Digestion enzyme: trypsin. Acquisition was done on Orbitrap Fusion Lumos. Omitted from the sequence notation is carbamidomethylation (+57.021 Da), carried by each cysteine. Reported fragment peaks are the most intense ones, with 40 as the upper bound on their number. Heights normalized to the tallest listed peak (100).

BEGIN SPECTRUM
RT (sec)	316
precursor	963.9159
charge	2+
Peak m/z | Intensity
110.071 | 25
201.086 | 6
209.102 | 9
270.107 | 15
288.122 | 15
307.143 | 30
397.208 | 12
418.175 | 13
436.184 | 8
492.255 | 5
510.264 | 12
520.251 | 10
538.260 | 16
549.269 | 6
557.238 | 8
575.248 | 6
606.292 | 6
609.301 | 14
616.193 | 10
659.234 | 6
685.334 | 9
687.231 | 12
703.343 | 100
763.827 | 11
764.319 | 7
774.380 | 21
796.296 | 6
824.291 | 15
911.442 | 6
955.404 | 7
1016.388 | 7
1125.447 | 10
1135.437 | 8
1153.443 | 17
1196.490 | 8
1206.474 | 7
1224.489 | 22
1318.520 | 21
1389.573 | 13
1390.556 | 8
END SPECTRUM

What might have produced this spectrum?
EASIHASCCHAPGLECK
Reliability: firm

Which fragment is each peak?
307.14: y2, 436.18: y3, 549.27: y4, 606.29: y5, 703.34: y6, 774.38: y7, 911.44: y8, 1318.52: y11, 1389.57: y12, 763.83: y13^2, 201.09: b2, 288.12: b3, 538.26: b5, 609.30: b6, 1016.39: b9, 1153.44: b10, 1224.49: b11, 418.18: y3-18, 685.33: y6-18, 270.11: b3-18, 520.25: b5-18, 1135.44: b10-18, 1206.47: b11-18, 510.26: a5, 1125.45: a10, 1196.49: a11, 955.40: prec-17^2, 209.10: int(HA), 397.21: int(PGLE), 557.24: int(PGLEC), 110.07: imm(H)

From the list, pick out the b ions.
b2, b3, b5, b6, b9, b10 and b11.

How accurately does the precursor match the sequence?
Error in ppm: -0.5 (calculated m/z 963.9164).